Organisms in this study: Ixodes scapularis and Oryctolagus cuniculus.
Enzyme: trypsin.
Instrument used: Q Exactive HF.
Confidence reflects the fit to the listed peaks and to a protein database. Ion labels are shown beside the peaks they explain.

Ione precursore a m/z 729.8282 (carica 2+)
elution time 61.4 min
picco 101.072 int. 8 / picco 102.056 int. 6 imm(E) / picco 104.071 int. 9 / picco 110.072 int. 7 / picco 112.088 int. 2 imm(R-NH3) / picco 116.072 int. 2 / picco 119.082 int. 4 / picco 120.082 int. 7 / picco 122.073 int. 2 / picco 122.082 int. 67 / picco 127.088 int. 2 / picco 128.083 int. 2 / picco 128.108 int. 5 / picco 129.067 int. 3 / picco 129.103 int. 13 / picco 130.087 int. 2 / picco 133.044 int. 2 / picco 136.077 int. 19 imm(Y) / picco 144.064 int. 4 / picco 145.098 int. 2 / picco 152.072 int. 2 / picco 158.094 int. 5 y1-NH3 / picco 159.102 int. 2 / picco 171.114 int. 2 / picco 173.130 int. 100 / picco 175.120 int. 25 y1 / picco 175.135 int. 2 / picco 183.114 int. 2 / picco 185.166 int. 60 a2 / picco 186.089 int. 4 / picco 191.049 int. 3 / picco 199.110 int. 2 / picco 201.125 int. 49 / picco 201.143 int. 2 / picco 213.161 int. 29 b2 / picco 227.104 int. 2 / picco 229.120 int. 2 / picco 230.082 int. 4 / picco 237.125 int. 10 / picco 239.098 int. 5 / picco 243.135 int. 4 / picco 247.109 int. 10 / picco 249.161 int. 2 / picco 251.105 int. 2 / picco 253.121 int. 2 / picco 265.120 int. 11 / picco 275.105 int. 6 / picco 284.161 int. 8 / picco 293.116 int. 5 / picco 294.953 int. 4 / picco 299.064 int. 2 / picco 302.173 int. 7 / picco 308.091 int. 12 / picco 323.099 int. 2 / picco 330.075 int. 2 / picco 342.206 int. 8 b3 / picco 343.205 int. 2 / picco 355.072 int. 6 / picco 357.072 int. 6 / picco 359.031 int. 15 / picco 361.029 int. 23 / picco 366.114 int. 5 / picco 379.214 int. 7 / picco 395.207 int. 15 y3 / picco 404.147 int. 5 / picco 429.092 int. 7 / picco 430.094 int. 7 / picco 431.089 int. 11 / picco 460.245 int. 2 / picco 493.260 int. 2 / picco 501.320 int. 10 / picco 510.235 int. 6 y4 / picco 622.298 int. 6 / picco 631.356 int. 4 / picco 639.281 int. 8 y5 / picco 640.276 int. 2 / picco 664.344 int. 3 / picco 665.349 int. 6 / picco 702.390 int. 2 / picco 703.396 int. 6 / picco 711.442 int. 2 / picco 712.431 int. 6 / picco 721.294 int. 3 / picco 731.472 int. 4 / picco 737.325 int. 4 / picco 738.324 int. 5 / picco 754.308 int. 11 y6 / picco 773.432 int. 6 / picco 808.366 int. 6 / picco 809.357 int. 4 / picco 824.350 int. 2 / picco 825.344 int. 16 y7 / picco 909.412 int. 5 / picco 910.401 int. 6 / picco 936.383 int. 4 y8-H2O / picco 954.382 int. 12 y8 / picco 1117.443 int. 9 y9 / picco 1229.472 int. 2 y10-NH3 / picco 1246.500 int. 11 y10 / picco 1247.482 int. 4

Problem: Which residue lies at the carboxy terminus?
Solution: Residue: arginine (R).

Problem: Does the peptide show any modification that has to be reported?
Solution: Yes. Reportable: deamidation on N9.

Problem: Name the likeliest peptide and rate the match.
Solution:
  LVEYEADEN(deam)GYR: 0.99

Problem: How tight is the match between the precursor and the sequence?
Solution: The theoretical m/z is 729.8228, which gives an error of +7.4 ppm.

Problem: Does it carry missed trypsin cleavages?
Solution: Count: 0.